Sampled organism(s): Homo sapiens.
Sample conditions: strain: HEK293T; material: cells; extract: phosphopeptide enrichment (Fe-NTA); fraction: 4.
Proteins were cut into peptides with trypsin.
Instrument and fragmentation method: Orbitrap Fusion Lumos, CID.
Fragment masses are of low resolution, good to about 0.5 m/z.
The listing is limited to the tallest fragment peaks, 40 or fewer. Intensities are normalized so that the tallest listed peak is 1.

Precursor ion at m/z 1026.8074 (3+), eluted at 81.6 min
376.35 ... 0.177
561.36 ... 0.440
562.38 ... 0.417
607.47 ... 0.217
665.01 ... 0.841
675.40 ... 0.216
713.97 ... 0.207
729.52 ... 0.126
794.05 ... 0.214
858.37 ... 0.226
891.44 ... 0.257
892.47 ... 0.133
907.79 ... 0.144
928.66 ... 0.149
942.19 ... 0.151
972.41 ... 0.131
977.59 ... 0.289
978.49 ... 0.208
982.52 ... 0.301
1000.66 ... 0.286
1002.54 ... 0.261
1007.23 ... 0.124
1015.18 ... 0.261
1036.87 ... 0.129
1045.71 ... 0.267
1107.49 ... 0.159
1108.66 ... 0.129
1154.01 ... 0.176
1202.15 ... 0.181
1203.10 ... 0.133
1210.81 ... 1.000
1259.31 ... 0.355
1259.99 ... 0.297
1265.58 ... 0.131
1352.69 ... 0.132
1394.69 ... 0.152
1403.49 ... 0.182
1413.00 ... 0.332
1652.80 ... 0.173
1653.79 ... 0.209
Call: (+229.16)-SEDSLLRNS(+79.97)DEEESASESELWK(+229.16)
Match probability: 45%
Other candidates: (+229.16)-S(+79.97)EDSLLRNSDEEESASESELWK(+229.16) (confidence 35%); (+229.16)-SEDS(+79.97)LLRNSDEEESASESELWK(+229.16) (confidence 15%)
The doubt is over which residue is modified.
From protein: Protein FRA10AC1 (FRA10AC1, Q70Z53) | Residues: 270-291 | Species: Homo sapiens | Measured neutral mass: 3077.400 Da
Identified fragments for the leading candidate:
376.35 ... 0.177 = y1
561.36 ... 0.440 = b3
562.38 ... 0.417 = ?
607.47 ... 0.217 = b9-H3PO4(2+)
665.01 ... 0.841 = b10-H3PO4(2+)
675.40 ... 0.216 = y3
713.97 ... 0.207 = b10(2+)
729.52 ... 0.126 = b11-H3PO4(2+)
794.05 ... 0.214 = b12-H3PO4(2+)
858.37 ... 0.226 = b13-H3PO4(2+)
891.44 ... 0.257 = y5
892.47 ... 0.133 = y5+i
907.79 ... 0.144 = b13(2+)
928.66 ... 0.149 = ?
942.19 ... 0.151 = b14-H2O(2+)
972.41 ... 0.131 = ?
977.59 ... 0.289 = b15-H2O(2+)
978.49 ... 0.208 = ?
982.52 ... 0.301 = ?
1000.66 ... 0.286 = ?
1002.54 ... 0.261 = y6-H2O or a7
1007.23 ... 0.124 = ?
1015.18 ... 0.261 = ?
1036.87 ... 0.129 = ?
1045.71 ... 0.267 = b17-H3PO4(2+)
1107.49 ... 0.159 = y7
1108.66 ... 0.129 = y7+i
1154.01 ... 0.176 = ?
1202.15 ... 0.181 = ?
1203.10 ... 0.133 = ?
1210.81 ... 1.000 = ?
1259.31 ... 0.355 = b20(2+)
1259.99 ... 0.297 = y19(2+)
1265.58 ... 0.131 = y9
1352.69 ... 0.132 = ?
1394.69 ... 0.152 = y10
1403.49 ... 0.182 = ?
1413.00 ... 0.332 = ?
1652.80 ... 0.173 = y12
1653.79 ... 0.209 = y12+i